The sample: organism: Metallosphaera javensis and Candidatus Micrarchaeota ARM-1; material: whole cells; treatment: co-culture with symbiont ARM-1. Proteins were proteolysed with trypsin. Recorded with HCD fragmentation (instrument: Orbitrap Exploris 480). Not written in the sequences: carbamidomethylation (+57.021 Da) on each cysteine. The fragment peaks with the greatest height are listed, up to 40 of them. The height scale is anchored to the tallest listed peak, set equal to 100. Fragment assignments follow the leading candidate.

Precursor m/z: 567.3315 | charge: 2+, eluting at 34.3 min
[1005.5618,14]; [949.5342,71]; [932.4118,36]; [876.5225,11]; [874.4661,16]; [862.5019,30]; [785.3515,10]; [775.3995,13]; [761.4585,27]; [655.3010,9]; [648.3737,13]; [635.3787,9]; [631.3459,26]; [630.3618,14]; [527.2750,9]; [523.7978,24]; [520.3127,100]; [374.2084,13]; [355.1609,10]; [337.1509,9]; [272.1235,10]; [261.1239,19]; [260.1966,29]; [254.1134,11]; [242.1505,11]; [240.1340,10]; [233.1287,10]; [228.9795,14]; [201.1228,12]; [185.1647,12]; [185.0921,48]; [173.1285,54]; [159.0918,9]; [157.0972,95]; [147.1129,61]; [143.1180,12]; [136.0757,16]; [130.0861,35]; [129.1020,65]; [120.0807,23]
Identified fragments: y_1 +K at 147.1129; y_2 +I at 260.1966; y_5 +FEV at 635.3787; y_7 +QL at 876.5225; y_8 +E at 1005.5618; b_6 at 775.3995; b_7 +V at 874.4661; y_1-H2O at 129.1020; y_1-NH3 at 130.0861; b_2-H2O at 240.1340; imm. F at 120.0807
Assignment: KEQLFEVIK (high)
Modifications: none
Formula: C53H88N12O15
Calculated mass: 1132.6492 Da
Cleavages seen: 6 of 8
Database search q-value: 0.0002